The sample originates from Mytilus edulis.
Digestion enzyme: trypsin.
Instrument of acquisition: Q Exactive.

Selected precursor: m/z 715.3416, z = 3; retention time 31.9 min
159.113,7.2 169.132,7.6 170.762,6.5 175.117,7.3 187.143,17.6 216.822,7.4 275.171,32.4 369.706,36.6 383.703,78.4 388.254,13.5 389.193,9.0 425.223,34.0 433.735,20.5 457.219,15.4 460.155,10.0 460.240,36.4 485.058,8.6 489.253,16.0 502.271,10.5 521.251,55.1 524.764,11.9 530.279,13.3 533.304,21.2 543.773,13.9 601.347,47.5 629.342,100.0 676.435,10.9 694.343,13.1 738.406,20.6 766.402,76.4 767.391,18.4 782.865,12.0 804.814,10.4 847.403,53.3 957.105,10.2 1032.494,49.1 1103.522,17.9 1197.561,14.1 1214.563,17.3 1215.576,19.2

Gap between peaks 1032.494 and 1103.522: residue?
The gap amounts to 71.028; the matching residue is alanine (A) at residue mass 71.037.

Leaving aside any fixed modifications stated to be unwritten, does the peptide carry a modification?
Yes (oxidation on M7 and carbamidomethylation on C12).

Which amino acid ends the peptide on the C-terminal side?
Residue: lysine (K).

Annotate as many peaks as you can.
m/z 275.171: y3
m/z 383.703: b6++
m/z 388.254: y4
m/z 389.193: a3
m/z 457.219: b7++
m/z 521.251: b8++
m/z 530.279: b4
m/z 601.347: a5
m/z 629.342: b5
m/z 738.406: a6
m/z 766.402: b6
m/z 847.403: y8
m/z 1032.494: y10
m/z 1103.522: y11
m/z 1214.563: y12-NH3
m/z 1215.576: y12-NH3 13C

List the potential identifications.
1) MREIVHM(+15.99)QAGQC(+57.02)GNQIGAK (confidence 0.99)

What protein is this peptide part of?
Tubulin beta chain (MEDL_24662, A0A8S3RV42), residues 1 to 19 (other genes whose proteins hold it: 2).

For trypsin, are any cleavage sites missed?
1 skipped, after R2.

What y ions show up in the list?
y3, y4, y8, y10 and y11.

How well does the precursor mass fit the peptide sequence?
The mass error is -2.6 ppm, as the calculated m/z is 715.3434.